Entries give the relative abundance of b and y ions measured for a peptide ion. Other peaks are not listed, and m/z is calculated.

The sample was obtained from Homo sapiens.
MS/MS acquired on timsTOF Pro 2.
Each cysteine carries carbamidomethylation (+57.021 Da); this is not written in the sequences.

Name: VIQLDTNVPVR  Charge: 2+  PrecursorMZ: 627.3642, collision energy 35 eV
341.218 55 b3
371.240 74 y3
470.309 100 y4
584.352 88 y5
685.399 66 y6
800.426 98 y7
883.488 52 b8
913.510 74 y8
1041.569 15 y9

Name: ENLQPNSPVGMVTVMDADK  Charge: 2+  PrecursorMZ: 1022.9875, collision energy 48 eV
262.140 100 y2
333.177 31 y3
357.177 33 b3
448.204 37 y4
485.235 36 b4
579.244 42 y5
678.313 60 y6
779.360 25 y7
878.429 77 y8
1066.491 9 y10
1262.612 31 y12
1560.740 52 y15

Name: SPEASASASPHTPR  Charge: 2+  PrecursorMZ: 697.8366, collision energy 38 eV
314.135 46 b3
472.204 49 b5
543.241 35 b6
607.331 33 y5
630.273 39 b7
765.400 29 y7
788.342 4 b9
852.432 67 y8
923.469 24 y9
1010.501 100 y10
1022.454 37 b11
1081.538 18 y11
1210.581 38 y12